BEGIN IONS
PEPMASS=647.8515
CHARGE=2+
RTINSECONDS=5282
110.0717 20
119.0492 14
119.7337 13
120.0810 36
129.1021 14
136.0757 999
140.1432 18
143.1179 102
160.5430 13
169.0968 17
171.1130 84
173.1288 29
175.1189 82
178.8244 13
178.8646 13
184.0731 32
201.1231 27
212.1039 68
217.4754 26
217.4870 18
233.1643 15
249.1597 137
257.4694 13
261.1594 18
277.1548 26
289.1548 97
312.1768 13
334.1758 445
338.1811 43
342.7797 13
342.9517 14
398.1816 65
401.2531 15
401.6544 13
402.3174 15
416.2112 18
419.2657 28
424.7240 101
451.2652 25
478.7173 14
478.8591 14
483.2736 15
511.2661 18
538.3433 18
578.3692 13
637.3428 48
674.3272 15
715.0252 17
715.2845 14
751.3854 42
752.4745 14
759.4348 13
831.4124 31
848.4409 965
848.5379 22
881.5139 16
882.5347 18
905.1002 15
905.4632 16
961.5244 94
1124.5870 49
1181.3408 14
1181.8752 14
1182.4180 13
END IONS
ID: GLYIPNWIYR (confident)
Precursor error: +1.1 ppm
Explained intensity: 81%
Cleavages seen: 8 of 9
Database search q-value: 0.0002
Protein match: ER lumen protein-retaining receptor (A0A0F7SH16)
Position in protein: 162-171
Measured neutral mass: 1293.688 Da
Peak assignments:
175.1189,y(1)
338.1811,y(2)
451.2652,y(3)
637.3428,y(4)
751.3854,y(5)
848.4409,y(6)
424.7240,y(6)++
961.5244,y(7)
1124.5870,y(8)
171.1130,b(2)
334.1758,b(3)
831.4124,y(6)-NH3
416.2112,y(6)-NH3++
143.1179,a(2)
212.1039,int PN
249.1597,int LY-CO
277.1548,int LY
398.1816,int PNW
511.2661,int IPNW
674.3272,int PNWIY
136.0757,imm(Y)

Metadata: Organism(s): Phaffia rhodozyma. Sample conditions: strain: CBS 6938; genotype: wild type; material: cells; time: 12 h culture; extract: K-ε-GG ubiquitin remnant peptide enrichment. The proteins were cleaved with trypsin. The instrument was Q Exactive HF-X, and the fragmentation method was HCD.